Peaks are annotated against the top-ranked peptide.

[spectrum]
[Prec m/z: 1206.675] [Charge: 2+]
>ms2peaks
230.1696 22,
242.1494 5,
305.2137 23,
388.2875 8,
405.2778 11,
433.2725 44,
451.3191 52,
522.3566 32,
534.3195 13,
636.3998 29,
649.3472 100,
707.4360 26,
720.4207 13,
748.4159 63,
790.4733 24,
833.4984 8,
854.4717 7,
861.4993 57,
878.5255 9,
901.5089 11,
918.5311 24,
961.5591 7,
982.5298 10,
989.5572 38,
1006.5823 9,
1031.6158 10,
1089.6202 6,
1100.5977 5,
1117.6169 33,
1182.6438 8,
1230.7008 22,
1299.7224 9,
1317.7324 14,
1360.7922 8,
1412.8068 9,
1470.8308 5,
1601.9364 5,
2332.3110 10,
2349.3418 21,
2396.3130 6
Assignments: 451.3191 = y1 +K[+304.2071]; 522.3566 = y2 +A; 636.3998 = y3 +N; 707.4360 = y4 +A; 854.4717 = y5 +M[+15.9949]; 982.5298 = y6 +Q; 1182.6438 = y8 +SI; 433.2725 = b1 +[+304.2071]-Q; 534.3195 = b2 +T; 649.3472 = b3 +D; 748.4159 = b4 +V; 861.4993 = b5 +L; 989.5572 = b6 +Q; 1117.6169 = b7 +Q; 1230.7008 = b8 +L; 1317.7324 = b9 +S; 790.4733 = y5-CH4SO; 918.5311 = y6-CH4SO; 1031.6158 = y7-CH4SO; 1100.5977 = b7-NH3; 1299.7224 = b9-H2O; 1412.8068 = b10-H2O; 405.2778 = a1; 720.4207 = a4; 961.5591 = a6; 1089.6202 = a7; 242.1494 = internal-LQ; 305.2137 = intact tag
Sequence: [+304.2071]-QTDVLQQLSIQM[+15.9949]ANAK[+304.2071]
Confidence in the match: 0.99
Calculated monoisotopic mass: 2411.3339 Da
Bonds covered: 15 of 15
Protein: Cytoplasmic dynein 1 heavy chain 1 (Dync1h1, Q9JHU4)
Protein positions: 1848-1863
Neutral mass: 2411.335 Da
Residues whose order the peaks leave open: none

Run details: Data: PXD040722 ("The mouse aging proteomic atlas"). Sample species: Mus musculus. Recorded for this sample: strain: C57BL/6J; genotype: wild type; mixed in run: ages 6, 15, 24 and 30 months. Cleaved with trypsin. Instrument = Orbitrap Fusion Lumos.